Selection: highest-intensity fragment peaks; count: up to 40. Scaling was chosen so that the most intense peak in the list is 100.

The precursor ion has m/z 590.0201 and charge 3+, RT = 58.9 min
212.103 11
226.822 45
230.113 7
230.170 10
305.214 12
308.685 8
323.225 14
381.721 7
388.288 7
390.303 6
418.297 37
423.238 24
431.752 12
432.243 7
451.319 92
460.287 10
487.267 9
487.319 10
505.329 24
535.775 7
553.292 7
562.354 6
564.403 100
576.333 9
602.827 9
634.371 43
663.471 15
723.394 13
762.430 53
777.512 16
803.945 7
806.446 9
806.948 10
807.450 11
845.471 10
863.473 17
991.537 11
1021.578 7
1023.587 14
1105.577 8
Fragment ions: {"451.319": "y1", "564.403": "y2", "663.471": "y3", "777.512": "y4", "418.297": "b1", "505.329": "b2", "634.371": "b3", "762.430": "b4", "863.473": "b5", "991.537": "b6", "1105.577": "b7", "487.319": "b2-H2O", "845.471": "b5-H2O", "390.303": "a1", "212.103": "QT-H2O internal", "230.113": "QT internal", "305.214": "tag ion"}
Leading candidate: (+304.21)-ISEQTQNVLK(+304.21) - 99%
Formula: C65[13C]14H136N16[15N]4O24
Precursor mass error: -0.2 ppm
Matched intensity: 65%
Cleavages seen: 9 of 9
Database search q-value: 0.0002
Residues whose order the peaks leave open: none

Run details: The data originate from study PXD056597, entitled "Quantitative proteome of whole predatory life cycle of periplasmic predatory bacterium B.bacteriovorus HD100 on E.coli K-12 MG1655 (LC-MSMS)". Species: Bdellovibrio bacteriovorus HD100. Sample details: strain: HD100 and K-12 MG1655; material: cell pellet; genotype: wild type; medium: Ca/HEPES buffer. The enzyme used for digestion was trypsin. Note that the instrument was Orbitrap Fusion Lumos.